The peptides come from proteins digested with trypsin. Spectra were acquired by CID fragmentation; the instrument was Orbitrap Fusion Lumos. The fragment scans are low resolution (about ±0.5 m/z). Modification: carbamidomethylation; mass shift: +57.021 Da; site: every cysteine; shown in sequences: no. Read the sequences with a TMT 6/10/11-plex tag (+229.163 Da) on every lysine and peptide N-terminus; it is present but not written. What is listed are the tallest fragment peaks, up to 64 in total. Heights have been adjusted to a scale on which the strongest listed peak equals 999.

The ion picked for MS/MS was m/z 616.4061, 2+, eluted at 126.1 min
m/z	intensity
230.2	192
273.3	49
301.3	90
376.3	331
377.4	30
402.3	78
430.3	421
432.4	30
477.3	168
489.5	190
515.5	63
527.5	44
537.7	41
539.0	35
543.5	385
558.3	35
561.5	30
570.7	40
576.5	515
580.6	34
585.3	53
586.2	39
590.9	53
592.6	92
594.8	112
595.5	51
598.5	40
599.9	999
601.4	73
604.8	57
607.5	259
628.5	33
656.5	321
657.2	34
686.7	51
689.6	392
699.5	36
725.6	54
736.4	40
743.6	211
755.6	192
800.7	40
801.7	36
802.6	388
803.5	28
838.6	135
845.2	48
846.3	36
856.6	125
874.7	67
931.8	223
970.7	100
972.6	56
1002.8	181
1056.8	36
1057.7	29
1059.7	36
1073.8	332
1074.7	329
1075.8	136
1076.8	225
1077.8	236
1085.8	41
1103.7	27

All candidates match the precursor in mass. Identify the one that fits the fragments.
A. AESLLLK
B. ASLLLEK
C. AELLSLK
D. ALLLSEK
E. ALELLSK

Answer: C
The matched b and y ions number 8 for A, 4 for B, 12 for C, 6 for D and 8 for E.

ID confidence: 0.98
Explained peaks: {"576.5": "y3", "430.3": "b2", "689.6": "y4", "802.6": "y5", "543.5": "b3", "376.3": "y1", "656.5": "b4", "607.5": "parent-H2O++", "931.8": "y6", "743.6": "b5", "489.5": "y2", "838.6": "b6-H2O", "856.6": "b6", "301.3": "b1", "402.3": "a2", "515.5": "a3", "725.6": "b5-H2O", "273.3": "a1", "628.5": "a4", "377.4": "y1 iso1", "803.5": "y5 iso1"}